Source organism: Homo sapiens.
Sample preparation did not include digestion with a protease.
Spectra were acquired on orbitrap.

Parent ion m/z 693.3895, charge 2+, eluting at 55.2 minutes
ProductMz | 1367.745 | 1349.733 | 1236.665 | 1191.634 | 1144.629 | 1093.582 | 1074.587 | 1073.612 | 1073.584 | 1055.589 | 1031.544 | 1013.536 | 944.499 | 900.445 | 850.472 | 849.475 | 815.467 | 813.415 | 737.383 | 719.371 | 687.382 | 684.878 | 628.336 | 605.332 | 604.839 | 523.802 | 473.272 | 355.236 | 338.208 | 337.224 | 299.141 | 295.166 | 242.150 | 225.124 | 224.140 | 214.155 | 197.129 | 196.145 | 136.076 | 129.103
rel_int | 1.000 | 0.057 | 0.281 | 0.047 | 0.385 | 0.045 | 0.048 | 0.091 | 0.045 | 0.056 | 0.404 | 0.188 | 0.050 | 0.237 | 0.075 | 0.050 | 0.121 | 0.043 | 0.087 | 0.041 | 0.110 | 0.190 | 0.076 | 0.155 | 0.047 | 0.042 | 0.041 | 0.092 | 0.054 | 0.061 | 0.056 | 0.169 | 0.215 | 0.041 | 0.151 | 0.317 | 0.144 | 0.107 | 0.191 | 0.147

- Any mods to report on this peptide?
  Negative.

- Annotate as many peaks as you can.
  295.166 → y2
815.467 → y6
1031.544 → y8
1144.629 → y9
242.150 → b2
355.236 → b3
1013.536 → y8-H2O
224.140 → b2-H2O
225.124 → b2-NH3
337.224 → b3-H2O
338.208 → b3-NH3
1073.612 → b9-H2O
1074.587 → b9-NH3
1236.665 → b10-H2O
214.155 → a2
684.878 → precursor-NH3++
473.272 → int SEKK
136.076 → Imm-Y

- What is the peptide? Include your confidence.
  QLISEKKTYYL - 99%